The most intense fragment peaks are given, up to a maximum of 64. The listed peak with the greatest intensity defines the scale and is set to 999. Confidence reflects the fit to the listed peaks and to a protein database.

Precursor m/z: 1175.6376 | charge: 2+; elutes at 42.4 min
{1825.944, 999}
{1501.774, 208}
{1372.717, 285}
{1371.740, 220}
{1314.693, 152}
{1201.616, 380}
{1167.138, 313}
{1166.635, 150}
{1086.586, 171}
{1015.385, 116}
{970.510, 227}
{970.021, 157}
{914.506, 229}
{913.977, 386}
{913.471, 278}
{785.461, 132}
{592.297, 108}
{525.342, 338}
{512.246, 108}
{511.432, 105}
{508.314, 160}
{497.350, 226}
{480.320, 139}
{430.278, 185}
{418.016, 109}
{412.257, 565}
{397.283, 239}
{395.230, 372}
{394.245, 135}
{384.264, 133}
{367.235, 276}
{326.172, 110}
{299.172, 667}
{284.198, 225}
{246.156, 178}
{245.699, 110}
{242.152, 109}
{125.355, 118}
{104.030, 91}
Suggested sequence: QGLLLPDLEGIDTAEQQVAIAR (99%)
PTMs: none; Molecular formula: C102H172N28O35; Explained intensity: 76%; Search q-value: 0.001; Protein match: Uncharacterized protein, PH0010 family/AmmeMemoRadiSam system protein A/AmmeMemoRadiSam system protein B (SAMN02745219_01822, A0A1M6GT29)
Marked peaks: 246.156 [y2]; 284.198 [internal GLL]; 299.172 [b3]; 326.172 [internal LPD]; 384.264 [a4]; 394.245 [b4-H2O]; 395.230 [b4-NH3]; 397.283 [internal GLLL]; 412.257 [b4]; 430.278 [y4]; 508.314 [b5-NH3]; 525.342 [b5]; 592.297 [y11-H2O^2]; 785.461 [y7]; 913.471 [y17^2]; 913.977 [y17^2 M+1]; 914.506 [y8]; 970.021 [y18^2]; 1086.586 [y10]; 1166.635 [precursor-H2O^2]; 1167.138 [precursor-NH3^2]; 1201.616 [y11]; 1314.693 [y12]; 1371.740 [y13]; 1825.944 [y17]

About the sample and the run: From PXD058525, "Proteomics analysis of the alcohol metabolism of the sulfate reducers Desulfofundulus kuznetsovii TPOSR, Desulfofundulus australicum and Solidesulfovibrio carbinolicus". Conditions of this sample: organism: Desulfofundulus kuznetsovii; strain: TPOSR; material: cells; genotype: wild type; treatment: electron donor: butanol; dose: 5 mM; medium: sulfate basal medium with cobalt and vitamin B12; time: mid-exponential phase; setting: 55 °C. Cleavage enzyme: trypsin. Setup: Orbitrap Exploris 480, HCD.